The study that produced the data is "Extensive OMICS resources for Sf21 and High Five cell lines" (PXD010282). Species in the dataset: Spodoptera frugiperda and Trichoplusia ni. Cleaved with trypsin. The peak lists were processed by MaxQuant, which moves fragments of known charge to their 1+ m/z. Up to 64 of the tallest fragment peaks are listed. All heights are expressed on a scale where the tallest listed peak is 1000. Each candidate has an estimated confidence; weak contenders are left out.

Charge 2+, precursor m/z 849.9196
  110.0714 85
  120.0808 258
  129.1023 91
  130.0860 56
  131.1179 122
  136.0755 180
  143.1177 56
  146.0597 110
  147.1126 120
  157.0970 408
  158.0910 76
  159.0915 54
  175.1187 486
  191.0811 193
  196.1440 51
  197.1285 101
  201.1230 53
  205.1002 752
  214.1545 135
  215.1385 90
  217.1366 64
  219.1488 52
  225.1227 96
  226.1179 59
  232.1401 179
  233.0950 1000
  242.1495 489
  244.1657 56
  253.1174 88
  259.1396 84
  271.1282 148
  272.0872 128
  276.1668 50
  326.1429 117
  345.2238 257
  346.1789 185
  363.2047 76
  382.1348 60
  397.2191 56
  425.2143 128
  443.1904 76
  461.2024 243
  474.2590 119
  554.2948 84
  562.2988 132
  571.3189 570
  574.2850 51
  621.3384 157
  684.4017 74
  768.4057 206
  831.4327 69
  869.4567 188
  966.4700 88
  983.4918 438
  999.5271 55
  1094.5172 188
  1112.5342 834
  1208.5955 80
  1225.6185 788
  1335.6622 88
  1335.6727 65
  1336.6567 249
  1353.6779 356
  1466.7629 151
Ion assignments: 175.12 -> y1, 232.14 -> y2, 345.22 -> y3, 621.34 -> y5, 768.41 -> y6, 869.46 -> y7, 983.49 -> y8, 1112.53 -> y9, 1225.62 -> y10, 1353.68 -> y11, 1466.76 -> y12, 233.10 -> b2, 346.18 -> b3, 158.09 -> y1-NH3, 966.47 -> y8-NH3, 1094.52 -> y9-H2O, 1208.60 -> y10-NH3, 1335.67 -> y11-H2O, 1336.66 -> y11-NH3, 205.10 -> a2, 214.15 -> internal IQ-CO, 242.15 -> internal IQ, 120.08 -> imm F
Suggested sequence: TMIQIENTFFELGR (90%)
Precursor mass error: -11.8 ppm
Intensity explained: 62%
Cleavages seen: 11 of 13